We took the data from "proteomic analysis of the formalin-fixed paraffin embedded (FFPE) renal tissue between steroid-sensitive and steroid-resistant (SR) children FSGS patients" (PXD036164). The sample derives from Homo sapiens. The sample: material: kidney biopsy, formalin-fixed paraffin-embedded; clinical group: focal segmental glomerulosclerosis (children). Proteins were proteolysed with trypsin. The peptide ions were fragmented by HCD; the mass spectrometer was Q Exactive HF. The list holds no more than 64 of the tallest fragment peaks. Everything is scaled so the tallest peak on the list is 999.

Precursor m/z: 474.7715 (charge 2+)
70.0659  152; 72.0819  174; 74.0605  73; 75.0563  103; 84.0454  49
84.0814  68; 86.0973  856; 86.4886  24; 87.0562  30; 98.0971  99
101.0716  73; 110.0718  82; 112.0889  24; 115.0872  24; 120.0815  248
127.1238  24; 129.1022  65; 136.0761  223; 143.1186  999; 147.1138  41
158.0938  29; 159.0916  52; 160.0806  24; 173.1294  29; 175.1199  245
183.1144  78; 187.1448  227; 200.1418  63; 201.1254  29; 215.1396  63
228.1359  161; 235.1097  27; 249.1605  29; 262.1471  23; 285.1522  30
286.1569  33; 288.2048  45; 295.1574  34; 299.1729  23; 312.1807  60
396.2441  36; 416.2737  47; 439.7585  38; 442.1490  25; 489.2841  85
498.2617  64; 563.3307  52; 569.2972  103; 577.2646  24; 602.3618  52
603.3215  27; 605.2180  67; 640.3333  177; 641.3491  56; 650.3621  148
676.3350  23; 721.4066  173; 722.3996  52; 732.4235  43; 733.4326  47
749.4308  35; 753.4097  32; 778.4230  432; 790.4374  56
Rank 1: [Carbamidomethyl]-IGASFLQR
Assignment confidence: 0.80
Explained peaks:
70.0659  152 "none"; 72.0819  174 "none"; 74.0605  73 "none"; 75.0563  103 "none"; 84.0454  49 "immonium Q-NH3"
84.0814  68 "none"; 86.0973  856 "immonium L/I"; 86.4886  24 "none"; 87.0562  30 "none"; 98.0971  99 "none"
101.0716  73 "immonium Q"; 110.0718  82 "none"; 112.0889  24 "immonium R-NH3"; 115.0872  24 "none"; 120.0815  248 "immonium F"
127.1238  24 "none"; 129.1022  65 "none"; 136.0761  223 "none"; 143.1186  999 "a1"; 147.1138  41 "none"
158.0938  29 "y1-NH3"; 159.0916  52 "none"; 160.0806  24 "none"; 173.1294  29 "none"; 175.1199  245 "y1"
183.1144  78 "none"; 187.1448  227 "none"; 200.1418  63 "a2"; 201.1254  29 "none"; 215.1396  63 "none"
228.1359  161 "b2"; 235.1097  27 "int(SF)"; 249.1605  29 "none"; 262.1471  23 "none"; 285.1522  30 "none"
286.1569  33 "y2-NH3"; 288.2048  45 "none"; 295.1574  34 "none"; 299.1729  23 "b3"; 312.1807  60 "none"
396.2441  36 "none"; 416.2737  47 "none"; 439.7585  38 "none"; 442.1490  25 "none"; 489.2841  85 "none"
498.2617  64 "none"; 563.3307  52 "y4"; 569.2972  103 "none"; 577.2646  24 "none"; 602.3618  52 "none"
603.3215  27 "none"; 605.2180  67 "none"; 640.3333  177 "none"; 641.3491  56 "none"; 650.3621  148 "y5"
676.3350  23 "none"; 721.4066  173 "y6"; 722.3996  52 "none"; 732.4235  43 "none"; 733.4326  47 "none"
749.4308  35 "none"; 753.4097  32 "none"; 778.4230  432 "y7"; 790.4374  56 "none"